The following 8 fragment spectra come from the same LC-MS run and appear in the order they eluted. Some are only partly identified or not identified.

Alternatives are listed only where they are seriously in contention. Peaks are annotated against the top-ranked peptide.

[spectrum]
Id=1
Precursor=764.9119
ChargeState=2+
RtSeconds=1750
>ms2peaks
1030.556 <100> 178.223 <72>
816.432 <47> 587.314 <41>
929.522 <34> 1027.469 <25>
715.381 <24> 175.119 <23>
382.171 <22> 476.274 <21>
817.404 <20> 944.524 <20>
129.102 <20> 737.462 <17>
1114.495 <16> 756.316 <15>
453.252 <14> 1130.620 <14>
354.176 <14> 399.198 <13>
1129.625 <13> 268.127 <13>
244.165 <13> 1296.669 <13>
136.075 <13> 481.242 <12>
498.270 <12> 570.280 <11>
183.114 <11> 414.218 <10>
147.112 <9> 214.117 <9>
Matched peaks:
175.119,y1 +R
587.314,y5
715.381,y6 +Q
816.432,y7 +T
929.522,y8 +L
1030.556,y9 +T
1129.625,y10 +V
399.198,b5
498.270,b6 +V
570.280,y5-NH3
382.171,b5-NH3
481.242,b6-NH3
1130.620,y10 M+1
Possible identities:
1. LGGGNVTLTQPSLDR picked at isotope +1, confident, 99%

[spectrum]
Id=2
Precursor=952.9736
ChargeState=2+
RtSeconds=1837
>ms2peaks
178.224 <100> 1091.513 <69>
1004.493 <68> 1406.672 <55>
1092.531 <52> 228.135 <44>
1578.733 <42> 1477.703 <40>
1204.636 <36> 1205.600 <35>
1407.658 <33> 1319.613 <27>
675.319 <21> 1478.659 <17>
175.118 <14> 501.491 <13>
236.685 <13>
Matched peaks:
175.118,y1 +R
1004.493,y9
1091.513,y10 +S
1319.613,y12 +DI
1406.672,y13 +S
1477.703,y14 +A
1578.733,y15 +T
228.135,b3 +GAV
Possible identities:
1. GAVVTASDISPTM(ox)AAE(me)AQR, doubtful, 35%
2. anything else, leaning, 65%

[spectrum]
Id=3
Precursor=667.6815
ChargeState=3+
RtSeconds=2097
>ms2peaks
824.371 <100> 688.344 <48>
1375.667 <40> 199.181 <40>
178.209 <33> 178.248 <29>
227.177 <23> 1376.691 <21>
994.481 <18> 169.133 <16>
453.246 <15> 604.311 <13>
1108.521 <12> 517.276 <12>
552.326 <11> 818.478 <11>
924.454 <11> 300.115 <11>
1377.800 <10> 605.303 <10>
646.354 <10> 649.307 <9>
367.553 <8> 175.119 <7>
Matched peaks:
175.119,y1 +R
824.371,y7
994.481,y9 +AV
1108.521,y10 +N
688.344,y13++ +PGI
227.177,b2 +LL
199.181,a2
453.246,internal-PGINA
Possible identities:
1. LLSDPVPGINAVPHDDNAR picked at isotope +1, fairly confident, 90%

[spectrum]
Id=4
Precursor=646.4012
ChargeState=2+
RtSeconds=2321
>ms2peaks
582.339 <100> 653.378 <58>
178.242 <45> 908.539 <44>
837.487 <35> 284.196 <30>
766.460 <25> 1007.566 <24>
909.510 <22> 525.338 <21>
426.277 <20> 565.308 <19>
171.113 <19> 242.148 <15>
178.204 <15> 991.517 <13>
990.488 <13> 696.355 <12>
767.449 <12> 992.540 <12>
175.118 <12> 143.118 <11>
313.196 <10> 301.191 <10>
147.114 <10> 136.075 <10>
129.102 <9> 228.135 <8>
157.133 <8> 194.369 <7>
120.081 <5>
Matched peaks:
175.118,y1 +R
582.339,y6
653.378,y7 +A
766.460,y8 +L
837.487,y9 +A
908.539,y10 +A
171.113,b2 +AV
284.196,b3 +I
525.338,b6 +VAA
565.308,y6-NH3
143.118,a2
Possible identities:
1. AVIVAALAPPAAAR picked at isotope +1, confident, 99%

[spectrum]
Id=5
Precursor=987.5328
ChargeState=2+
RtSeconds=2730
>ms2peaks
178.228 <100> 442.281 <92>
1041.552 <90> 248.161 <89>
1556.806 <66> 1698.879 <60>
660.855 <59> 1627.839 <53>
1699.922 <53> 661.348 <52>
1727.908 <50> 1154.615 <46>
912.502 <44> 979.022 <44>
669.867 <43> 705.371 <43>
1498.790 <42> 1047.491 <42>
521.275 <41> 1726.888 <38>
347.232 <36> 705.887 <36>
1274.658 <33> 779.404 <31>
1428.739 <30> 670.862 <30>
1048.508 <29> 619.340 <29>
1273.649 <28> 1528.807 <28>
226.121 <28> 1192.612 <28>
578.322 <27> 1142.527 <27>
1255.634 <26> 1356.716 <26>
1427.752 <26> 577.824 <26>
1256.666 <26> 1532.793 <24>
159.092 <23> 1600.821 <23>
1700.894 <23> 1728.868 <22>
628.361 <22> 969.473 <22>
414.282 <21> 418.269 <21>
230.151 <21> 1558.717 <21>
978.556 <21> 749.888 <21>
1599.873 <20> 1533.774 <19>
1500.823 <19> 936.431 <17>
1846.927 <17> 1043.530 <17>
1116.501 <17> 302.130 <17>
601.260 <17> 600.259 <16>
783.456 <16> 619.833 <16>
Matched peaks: none
Possible identities: no peptide assigned

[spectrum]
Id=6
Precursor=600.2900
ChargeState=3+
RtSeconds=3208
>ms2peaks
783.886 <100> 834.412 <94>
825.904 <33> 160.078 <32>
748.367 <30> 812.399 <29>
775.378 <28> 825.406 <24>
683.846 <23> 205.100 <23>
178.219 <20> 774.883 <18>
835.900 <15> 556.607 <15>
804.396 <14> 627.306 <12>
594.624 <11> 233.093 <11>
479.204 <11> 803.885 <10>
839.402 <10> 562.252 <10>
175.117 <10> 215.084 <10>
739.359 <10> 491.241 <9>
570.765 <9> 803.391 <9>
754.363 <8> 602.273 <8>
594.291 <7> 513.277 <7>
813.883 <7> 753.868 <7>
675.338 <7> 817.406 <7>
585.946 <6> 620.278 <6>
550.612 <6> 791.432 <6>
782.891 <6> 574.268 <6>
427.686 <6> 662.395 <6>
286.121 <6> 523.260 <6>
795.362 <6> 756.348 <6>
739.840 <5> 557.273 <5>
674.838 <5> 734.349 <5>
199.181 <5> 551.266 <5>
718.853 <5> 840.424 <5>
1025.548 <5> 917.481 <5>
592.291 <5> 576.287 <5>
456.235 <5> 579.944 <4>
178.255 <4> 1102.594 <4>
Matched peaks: none
Possible identities: no reliable match

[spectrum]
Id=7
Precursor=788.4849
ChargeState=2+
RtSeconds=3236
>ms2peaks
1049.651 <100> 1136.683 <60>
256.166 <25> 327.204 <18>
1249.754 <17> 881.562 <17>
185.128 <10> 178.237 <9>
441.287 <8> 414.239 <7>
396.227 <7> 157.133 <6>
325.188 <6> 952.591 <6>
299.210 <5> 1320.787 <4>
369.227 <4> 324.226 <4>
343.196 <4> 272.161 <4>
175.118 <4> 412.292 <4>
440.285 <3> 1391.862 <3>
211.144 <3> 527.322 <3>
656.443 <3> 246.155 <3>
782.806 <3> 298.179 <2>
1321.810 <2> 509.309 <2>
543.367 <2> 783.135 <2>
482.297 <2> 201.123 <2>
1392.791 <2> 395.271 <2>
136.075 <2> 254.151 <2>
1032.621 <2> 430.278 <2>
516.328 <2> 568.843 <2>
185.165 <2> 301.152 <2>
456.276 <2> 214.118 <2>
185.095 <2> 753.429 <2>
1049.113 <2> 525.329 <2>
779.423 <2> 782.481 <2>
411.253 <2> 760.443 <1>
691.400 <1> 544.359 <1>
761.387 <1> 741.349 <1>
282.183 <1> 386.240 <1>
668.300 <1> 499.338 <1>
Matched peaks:
175.118,y1 +R
782.481,y8
881.562,y9 +V
441.287,y9++
952.591,y10 +A
1049.651,y11 +P
525.329,y11++
201.123,b2 +VT
272.161,b3 +A
343.196,b4 +A
456.276,b5 +L
527.322,b6 +A
1032.621,y11-NH3
254.151,b3-H2O
325.188,b4-H2O
509.309,b6-H2O
157.133,internal-AL-CO
185.128,internal-AL
256.166,internal-AAL
282.183,internal-LAP
327.204,internal-AALA
Possible identities:
1. VTAALAPAVAAGVPVLR, confident, 99%

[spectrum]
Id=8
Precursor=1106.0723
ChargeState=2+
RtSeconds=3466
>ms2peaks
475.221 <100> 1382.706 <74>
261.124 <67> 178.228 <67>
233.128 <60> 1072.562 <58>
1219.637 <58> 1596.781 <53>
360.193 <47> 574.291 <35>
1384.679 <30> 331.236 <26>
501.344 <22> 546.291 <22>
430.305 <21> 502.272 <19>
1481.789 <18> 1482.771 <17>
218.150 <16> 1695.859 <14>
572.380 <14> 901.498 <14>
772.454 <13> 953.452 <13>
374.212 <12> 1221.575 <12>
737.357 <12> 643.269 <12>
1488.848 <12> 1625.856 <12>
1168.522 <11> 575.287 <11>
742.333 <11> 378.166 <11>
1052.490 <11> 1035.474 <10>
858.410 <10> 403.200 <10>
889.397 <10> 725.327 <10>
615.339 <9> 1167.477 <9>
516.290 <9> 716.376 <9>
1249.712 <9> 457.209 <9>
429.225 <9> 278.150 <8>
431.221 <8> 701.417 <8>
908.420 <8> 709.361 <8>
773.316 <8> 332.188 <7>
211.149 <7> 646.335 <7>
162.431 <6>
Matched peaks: none
Possible identities: no peptide assigned

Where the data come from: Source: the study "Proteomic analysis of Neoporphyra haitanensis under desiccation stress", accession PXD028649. The sample derives from Pyropia haitanensis. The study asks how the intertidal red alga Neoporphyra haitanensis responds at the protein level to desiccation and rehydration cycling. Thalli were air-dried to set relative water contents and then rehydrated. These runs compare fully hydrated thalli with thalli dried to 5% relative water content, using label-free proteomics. The peptides result from digestion with trypsin. The instrument in this experiment was Orbitrap Fusion Lumos; ions were fragmented by HCD.